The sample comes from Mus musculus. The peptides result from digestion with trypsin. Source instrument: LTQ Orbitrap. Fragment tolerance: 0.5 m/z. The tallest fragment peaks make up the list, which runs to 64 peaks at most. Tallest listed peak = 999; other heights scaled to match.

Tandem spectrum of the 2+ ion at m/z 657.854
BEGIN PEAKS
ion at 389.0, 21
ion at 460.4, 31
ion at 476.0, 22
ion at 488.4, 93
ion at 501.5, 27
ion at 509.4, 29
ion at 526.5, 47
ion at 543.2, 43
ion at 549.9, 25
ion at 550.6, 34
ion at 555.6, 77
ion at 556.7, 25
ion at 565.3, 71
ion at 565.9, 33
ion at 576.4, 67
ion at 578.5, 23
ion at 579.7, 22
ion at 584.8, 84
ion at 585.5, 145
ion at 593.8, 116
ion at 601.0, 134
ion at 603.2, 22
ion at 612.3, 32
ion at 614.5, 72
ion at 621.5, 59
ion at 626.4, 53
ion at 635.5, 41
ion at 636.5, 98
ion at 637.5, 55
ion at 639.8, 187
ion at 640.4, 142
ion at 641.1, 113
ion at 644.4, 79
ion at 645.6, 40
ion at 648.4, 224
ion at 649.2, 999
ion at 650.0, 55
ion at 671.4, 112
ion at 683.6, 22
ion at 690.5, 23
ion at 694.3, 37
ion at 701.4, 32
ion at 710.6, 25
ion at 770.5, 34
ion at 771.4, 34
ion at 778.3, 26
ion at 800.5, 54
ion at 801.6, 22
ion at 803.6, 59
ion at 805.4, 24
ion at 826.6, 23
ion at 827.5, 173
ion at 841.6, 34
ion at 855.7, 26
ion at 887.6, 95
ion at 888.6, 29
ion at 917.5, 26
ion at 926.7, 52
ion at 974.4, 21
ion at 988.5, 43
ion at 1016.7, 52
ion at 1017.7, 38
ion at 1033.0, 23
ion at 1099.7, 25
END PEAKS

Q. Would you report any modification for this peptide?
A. Yes, it bears a heavy SILAC label on K14.

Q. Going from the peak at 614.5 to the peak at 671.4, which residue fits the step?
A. The gap is 56.9, which matches glycine (G), residue mass 57.0.

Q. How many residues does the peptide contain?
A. 14 residues long.

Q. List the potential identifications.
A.
1) GFALVGVGSEASSK[+6.0201] - 99%

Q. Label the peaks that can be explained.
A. y_6 614.5, y_7 671.4, y_9 827.5, b_5 488.4, b_7 644.4, b_8 701.4, b_10 917.5, y_5-H2O 509.4, b_7-H2O 626.4, a_5 460.4, precursor-H2O++ 649.2

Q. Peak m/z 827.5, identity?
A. m/z 827.5 represents y_9, namely the last 9 residues (GVGSEASSK), charge 1+.

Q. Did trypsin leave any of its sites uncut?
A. No missed sites.

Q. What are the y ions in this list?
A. y6, y7 and y9.

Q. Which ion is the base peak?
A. m/z 649.2 is labelled precursor-H2O++, which refers to the whole peptide after loss of water.